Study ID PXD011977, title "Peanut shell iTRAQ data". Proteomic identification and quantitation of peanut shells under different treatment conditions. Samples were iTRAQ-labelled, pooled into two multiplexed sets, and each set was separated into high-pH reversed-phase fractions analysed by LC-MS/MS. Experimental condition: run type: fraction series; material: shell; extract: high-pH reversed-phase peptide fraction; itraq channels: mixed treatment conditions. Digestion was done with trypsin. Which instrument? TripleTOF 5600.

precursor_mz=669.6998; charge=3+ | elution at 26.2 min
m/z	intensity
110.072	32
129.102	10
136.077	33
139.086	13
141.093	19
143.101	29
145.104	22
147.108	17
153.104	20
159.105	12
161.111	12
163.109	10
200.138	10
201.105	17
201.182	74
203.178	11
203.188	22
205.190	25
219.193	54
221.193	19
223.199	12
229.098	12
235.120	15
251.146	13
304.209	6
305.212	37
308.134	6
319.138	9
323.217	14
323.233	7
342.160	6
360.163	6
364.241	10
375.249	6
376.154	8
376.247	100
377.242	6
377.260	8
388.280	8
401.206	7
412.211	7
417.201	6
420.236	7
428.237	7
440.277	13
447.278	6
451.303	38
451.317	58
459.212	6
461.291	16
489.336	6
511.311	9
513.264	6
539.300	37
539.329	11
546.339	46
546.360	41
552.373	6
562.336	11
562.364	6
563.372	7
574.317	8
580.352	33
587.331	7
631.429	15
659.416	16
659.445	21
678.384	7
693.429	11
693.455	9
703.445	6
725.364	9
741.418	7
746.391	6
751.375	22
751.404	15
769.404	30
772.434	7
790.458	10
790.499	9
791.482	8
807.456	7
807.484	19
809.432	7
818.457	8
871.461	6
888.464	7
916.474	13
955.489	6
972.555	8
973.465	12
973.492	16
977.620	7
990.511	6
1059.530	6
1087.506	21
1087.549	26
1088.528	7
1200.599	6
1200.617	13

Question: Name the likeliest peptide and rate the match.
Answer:
  [iTRAQ8plex]-AYETFGNINIEK[iTRAQ8plex]	confident, 99%

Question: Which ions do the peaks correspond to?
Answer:
mz,ion
451.317,y1
580.352,y2
693.455,y3
807.484,y4
376.247,b1
769.404,b4
916.474,b5
973.492,b6
1087.549,b7
1200.617,b8
790.458,y4-NH3
751.404,b4-H2O
955.489,b6-H2O
511.311,a2
319.138,FGN internal
136.077,imm Y
305.212,tag ion

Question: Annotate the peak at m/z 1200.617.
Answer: At m/z 1200.617: b8, corresponding to the first 8 residues (AYETFGNI), charge 1+.